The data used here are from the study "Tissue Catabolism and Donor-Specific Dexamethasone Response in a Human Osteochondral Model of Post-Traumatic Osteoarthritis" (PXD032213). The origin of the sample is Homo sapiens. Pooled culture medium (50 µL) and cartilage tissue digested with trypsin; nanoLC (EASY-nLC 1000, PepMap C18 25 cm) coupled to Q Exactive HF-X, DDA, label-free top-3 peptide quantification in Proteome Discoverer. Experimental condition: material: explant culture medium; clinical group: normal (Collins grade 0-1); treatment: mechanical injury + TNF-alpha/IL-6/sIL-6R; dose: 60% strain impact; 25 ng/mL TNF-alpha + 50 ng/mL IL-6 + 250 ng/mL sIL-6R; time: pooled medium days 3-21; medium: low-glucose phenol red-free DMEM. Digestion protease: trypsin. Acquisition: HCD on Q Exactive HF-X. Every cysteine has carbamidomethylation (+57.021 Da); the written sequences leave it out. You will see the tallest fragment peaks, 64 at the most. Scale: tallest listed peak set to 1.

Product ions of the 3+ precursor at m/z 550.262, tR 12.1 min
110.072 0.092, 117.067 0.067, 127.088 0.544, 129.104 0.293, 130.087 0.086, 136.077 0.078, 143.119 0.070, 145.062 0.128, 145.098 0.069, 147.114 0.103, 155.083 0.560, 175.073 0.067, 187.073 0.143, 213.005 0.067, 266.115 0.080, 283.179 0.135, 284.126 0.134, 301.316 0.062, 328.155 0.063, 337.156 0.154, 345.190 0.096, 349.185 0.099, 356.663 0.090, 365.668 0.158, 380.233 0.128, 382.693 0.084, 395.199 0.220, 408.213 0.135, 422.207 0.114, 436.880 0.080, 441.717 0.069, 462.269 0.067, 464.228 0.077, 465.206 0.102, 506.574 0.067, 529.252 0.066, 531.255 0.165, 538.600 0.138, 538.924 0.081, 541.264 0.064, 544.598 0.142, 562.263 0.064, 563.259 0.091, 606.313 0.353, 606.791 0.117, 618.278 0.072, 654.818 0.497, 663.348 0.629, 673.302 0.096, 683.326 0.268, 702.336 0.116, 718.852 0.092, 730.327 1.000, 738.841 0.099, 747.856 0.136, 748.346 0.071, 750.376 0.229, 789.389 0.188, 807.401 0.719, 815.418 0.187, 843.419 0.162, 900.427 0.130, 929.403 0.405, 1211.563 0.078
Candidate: GPEGPPGKPGEDGEP[Oxidation]GR (confidence 0.70) / something else (confidence 0.30)
Measured neutral mass: 1647.764 Da
Ions assigned:
127.09,a2
155.08,b2
266.12,b3-18
283.18,int. PGK
284.13,b3
345.19,y3
380.23,int. PPGK
465.21,y9^2
529.25,y10^2
531.26,y5
654.82,y13^2
683.33,y14^2
738.84,y15-18^2
747.86,y15^2
929.40,y9
1211.56,y12